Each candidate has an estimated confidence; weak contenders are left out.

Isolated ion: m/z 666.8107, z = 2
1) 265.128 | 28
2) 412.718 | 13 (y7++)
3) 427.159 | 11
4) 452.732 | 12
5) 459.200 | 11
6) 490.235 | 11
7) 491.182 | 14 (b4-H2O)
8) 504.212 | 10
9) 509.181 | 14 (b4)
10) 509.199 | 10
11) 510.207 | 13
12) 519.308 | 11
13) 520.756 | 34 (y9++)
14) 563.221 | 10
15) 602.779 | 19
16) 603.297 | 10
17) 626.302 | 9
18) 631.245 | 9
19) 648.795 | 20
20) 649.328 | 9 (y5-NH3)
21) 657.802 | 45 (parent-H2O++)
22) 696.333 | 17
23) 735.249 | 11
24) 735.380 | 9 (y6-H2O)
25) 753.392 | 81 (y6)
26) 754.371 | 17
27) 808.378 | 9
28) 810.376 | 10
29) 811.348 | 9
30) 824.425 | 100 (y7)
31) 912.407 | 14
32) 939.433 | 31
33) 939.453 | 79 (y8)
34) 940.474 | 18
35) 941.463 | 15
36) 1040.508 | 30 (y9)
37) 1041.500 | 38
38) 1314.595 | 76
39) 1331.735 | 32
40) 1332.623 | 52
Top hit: EYTDASFTDRK
P(correct): 90%
Theoretical neutral mass: 1331.5994 Da; Error: +5.6 ppm

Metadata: enzyme=trypsin.